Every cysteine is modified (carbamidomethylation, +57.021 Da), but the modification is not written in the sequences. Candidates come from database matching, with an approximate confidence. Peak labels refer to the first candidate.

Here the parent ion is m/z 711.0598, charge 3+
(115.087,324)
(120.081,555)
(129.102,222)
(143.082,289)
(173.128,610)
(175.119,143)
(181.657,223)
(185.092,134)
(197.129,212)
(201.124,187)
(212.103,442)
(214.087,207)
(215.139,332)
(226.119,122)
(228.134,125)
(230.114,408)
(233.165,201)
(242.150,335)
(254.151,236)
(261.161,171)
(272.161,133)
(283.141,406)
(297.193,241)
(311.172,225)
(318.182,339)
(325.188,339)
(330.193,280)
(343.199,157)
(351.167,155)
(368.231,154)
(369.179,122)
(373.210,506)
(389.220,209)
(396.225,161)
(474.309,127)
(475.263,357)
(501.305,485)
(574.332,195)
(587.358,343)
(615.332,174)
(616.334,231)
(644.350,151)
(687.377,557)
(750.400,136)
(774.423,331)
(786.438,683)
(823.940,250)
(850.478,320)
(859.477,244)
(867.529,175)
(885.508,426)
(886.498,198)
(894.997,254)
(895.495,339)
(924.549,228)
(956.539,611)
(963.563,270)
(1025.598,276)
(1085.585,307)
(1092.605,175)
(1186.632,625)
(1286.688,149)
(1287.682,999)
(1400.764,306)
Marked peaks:
1287.68	y12
786.44	y7
1186.63	y11
956.54	y9
173.13	int SI-CO
687.38	y6
120.08	F immonium
373.21	y3
501.31	y4
212.10	b3-H2O
885.51	y8
230.11	b3
895.50	y17²⁺+i
318.18	int GLF
325.19	b4-H2O
242.15	y4-H2O²⁺
215.14	int LT
774.42	y14²⁺
115.09	a2
850.48	y16-H2O²⁺
1085.59	y10
1400.76	y13
143.08	b2
895.00	y17²⁺
859.48	y16²⁺
254.15	int ASI-H2O
616.33	y5
129.10	y1-H2O
197.13	int LT-H2O
389.22	int AGLF
233.17	int LF-CO
201.12	int SI
261.16	int LF
396.23	b5-H2O
343.20	b4
644.35	y12²⁺
272.16	int ASI
Ranking:
1. AASIAGLFLTTEAVVADKPEK	0.99
Molecular formula: C96H159N23O31
Precursor error: +0.2 ppm
Explained intensity: 70%
Cleavages seen: 16 of 20
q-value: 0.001
Protein's organism: Mycobacterium tuberculosis
Precursor neutral mass: 2130.158 Da
Termini: one end was not made by the enzyme
Order not shown by the fragments: G6-L7, P19-K21

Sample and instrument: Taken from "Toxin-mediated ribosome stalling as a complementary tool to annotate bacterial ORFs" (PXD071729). organism=Mycobacterium tuberculosis H37Rv. Digestion: trypsin. Run on Orbitrap Eclipse.